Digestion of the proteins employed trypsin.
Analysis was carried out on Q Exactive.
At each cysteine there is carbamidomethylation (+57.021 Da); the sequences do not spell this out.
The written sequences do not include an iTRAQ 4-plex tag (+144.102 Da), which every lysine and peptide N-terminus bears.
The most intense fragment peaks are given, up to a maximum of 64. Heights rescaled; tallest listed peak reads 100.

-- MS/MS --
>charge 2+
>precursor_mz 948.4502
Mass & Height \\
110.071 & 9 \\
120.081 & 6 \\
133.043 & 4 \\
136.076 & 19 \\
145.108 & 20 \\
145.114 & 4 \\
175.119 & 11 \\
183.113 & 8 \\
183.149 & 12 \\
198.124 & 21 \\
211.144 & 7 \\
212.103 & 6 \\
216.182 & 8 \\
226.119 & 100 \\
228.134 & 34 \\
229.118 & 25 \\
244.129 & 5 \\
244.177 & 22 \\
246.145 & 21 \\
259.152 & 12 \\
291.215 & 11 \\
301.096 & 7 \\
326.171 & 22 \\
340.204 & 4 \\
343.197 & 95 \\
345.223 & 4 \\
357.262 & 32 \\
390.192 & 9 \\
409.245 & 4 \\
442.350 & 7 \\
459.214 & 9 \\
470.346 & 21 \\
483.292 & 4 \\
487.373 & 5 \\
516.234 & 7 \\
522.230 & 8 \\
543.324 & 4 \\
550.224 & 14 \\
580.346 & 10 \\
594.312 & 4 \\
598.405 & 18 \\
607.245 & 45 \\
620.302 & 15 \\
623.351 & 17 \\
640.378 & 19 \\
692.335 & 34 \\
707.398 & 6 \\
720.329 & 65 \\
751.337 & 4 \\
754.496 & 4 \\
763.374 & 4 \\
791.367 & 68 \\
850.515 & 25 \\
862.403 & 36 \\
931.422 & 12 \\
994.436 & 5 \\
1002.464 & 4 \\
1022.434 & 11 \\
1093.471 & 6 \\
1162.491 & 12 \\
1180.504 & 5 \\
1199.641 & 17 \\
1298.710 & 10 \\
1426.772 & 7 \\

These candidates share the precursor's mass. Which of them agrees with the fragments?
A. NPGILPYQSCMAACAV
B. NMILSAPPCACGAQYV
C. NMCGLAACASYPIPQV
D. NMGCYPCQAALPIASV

C, NMCGLAACASYPIPQV.

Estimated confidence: near certain, 99%
Fragment assignments: 246.145 = y2 | 343.197 = y3 | 259.152 = b1 | 390.192 = b2 | 550.224 = b3 | 607.245 = b4 | 720.329 = b5 | 791.367 = b6 | 862.403 = b7 | 1022.434 = b8 | 1093.471 = b9 | 1180.504 = b10 | 228.134 = y2-H2O | 229.118 = y2-NH3 | 326.171 = y3-NH3 | 1162.491 = b10-H2O | 522.230 = a3 | 692.335 = a5 | 763.374 = a6 | 994.436 = a8 | 183.149 = int PI-CO | 198.124 = int PQ-CO | 211.144 = int PI | 226.119 = int PQ | 133.043 = immonium C(cam) | 136.076 = immonium Y | 145.108 = whole tag